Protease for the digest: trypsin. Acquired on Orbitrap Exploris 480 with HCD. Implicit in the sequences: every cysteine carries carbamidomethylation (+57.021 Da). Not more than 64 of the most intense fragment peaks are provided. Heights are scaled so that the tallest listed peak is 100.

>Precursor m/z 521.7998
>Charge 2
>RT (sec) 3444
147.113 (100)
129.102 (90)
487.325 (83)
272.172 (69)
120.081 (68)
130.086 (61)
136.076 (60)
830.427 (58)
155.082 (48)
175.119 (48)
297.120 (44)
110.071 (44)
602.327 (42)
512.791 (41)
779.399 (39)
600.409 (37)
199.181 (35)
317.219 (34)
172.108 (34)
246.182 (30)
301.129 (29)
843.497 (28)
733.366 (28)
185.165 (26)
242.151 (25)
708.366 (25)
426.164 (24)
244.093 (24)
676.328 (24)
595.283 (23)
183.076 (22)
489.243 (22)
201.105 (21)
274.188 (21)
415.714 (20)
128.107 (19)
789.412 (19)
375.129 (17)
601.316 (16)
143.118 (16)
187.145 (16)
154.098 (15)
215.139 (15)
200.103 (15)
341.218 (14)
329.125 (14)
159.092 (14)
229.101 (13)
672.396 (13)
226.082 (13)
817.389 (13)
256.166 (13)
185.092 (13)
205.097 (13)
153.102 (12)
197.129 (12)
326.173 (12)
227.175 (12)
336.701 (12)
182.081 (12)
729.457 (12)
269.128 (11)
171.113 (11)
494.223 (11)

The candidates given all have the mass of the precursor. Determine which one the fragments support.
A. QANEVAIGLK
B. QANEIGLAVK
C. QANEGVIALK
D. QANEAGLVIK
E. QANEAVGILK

Option: B; peptide: QANEIGLAVK.

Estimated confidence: 99%
Fragment matches:
mz,ion
147.11,y1
246.18,y2
317.22,y3
487.33,y5
600.41,y6
729.46,y7
843.50,y8
200.10,b2
129.10,y1-H2O
130.09,y1-NH3
183.08,b2-NH3
297.12,b3-NH3
426.16,b4-NH3
595.28,b6-H2O
708.37,b7-H2O
779.40,b8-H2O
172.11,a2
512.79,prec-H2O²⁺
242.15,internal GLA
341.22,internal GLAV